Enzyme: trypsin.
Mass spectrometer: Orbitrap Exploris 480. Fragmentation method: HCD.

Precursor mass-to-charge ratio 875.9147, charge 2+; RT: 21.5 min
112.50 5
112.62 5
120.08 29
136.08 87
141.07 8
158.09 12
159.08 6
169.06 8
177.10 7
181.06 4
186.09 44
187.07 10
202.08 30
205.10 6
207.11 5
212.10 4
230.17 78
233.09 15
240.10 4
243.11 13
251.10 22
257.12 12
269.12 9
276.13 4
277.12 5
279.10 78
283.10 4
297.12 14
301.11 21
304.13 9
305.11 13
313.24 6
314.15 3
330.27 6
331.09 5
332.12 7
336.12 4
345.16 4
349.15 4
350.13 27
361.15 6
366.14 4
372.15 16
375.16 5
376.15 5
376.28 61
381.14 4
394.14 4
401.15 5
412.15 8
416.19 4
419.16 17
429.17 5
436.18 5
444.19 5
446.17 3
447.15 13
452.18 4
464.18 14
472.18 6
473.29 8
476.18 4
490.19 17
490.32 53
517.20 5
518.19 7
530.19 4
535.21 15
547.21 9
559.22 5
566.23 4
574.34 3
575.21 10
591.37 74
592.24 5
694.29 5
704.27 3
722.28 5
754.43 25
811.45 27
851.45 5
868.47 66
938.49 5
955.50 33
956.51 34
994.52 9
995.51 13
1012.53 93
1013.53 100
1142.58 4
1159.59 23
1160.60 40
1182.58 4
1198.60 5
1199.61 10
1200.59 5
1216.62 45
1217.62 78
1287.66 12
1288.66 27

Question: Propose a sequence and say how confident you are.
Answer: YDANAGFGSGGYTNK[TMT6plex]
Assignment confidence: 99%
Not ruled out: none found

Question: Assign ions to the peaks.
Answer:
y8 M+1: 1013.53
y8: 1012.53
Imm-Y: 136.08
tag ion: 230.17
b2: 279.10
y3: 591.37
y6: 868.47
y1: 376.28
y2: 490.32
y10: 1216.62
AN internal: 186.09
y7 M+1: 956.51
y7: 955.50
Imm-F: 120.08
b3: 350.13
y5: 811.45
y4: 754.43
y9: 1159.59
a2: 251.10
DAN internal: 301.11
DANA internal: 372.15
b5: 535.21
b4: 464.18
NAG internal: 243.11
b4-NH3: 447.15
AN-CO internal: 158.09
ANA internal: 257.12
y11: 1287.66
DA internal: 187.07
b6-NH3: 575.21
y8-H2O: 994.52
y2-NH3: 473.29
b3-H2O: 332.12
b5-NH3: 518.19
GF-CO internal: 177.10
GF internal: 205.10
DA-CO internal: 159.08
y6-NH3: 851.45
a4: 436.18
b7-NH3: 722.28
b6: 592.24
y10-H2O: 1198.60
b5-H2O: 517.20
AGF internal: 276.13
GFGS internal: 349.15
y3-NH3: 574.34
b4-H2O: 446.17
ANAG internal: 314.15

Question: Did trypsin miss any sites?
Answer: None were missed.

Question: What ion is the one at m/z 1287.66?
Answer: Ion y11 is the peak at m/z 1287.66: the last 11 residues (AGFGSGGYTNK), charge 1+.

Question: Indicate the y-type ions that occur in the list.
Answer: y1, y2, y3, y4, y5, y6, y7, y8, y9, y10 and y11.

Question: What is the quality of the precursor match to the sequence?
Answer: The calculated value is m/z 875.9153, and the resulting error is -0.7 ppm.